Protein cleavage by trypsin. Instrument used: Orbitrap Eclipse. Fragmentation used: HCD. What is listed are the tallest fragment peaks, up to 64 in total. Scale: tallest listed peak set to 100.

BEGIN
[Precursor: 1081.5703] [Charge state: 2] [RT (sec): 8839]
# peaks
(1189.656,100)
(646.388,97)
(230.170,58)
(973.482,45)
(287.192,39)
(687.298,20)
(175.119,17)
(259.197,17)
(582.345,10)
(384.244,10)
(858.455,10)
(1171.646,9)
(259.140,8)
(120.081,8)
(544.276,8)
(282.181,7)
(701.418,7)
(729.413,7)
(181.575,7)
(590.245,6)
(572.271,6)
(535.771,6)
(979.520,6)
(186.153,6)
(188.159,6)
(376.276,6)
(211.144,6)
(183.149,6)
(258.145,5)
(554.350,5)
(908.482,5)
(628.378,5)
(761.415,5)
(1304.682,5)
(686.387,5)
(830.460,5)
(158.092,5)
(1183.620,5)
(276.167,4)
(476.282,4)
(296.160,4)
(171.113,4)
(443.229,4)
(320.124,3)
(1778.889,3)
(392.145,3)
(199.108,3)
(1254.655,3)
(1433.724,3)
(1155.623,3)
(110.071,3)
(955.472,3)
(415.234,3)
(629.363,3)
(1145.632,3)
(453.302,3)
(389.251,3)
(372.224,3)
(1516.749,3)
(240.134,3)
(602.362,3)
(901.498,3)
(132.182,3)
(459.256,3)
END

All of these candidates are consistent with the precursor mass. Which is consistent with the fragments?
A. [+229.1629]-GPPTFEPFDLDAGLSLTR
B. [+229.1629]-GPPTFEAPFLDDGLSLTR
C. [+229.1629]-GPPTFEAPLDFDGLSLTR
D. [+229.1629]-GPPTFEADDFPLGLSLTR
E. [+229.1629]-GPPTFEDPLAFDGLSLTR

Answer: E

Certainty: firm
Marked peaks:
ion	m/z
y(1)+	175.119
y(2)+	276.167
y(3)+	389.251
y(4)+	476.282
y(6)+	646.388
y(7)+	761.415
y(8)+	908.482
y(9)+	979.520
y(11)+	1189.656
y(12)+	1304.682
y(13)+	1433.724
y(16)+	1778.889
b(1)+	287.192
b(2)+	384.244
b(4)+	582.345
b(5)+	729.413
b(6)+	858.455
b(7)+	973.482
b(9)+	1183.620
b(10)+	1254.655
b(12)+	1516.749
y(1)-NH3+	158.092
y(2)-NH3+	259.140
y(3)-NH3+	372.224
y(4)-NH3+	459.256
y(6)-H2O+	628.378
y(6)-NH3+	629.363
y(11)-H2O+	1171.646
b(7)-H2O+	955.472
a(1)+	259.197
a(3)+	453.302
a(4)+	554.350
a(5)+	701.418
a(6)+	830.460
a(9)+	1155.623
GL internal	171.113
PL-CO internal	183.149
PT internal	199.108
PL internal	211.144
GLS-H2O internal	240.134
GLS internal	258.145
PLA internal	282.181
PPT internal	296.160
FDG internal	320.124
FED internal	392.145
PPTF internal	443.229
PLAFD internal	544.276
PPTFE internal	572.271
PTFED internal	590.245
PPTFED internal	687.298
immonium F	120.081
whole tag	230.170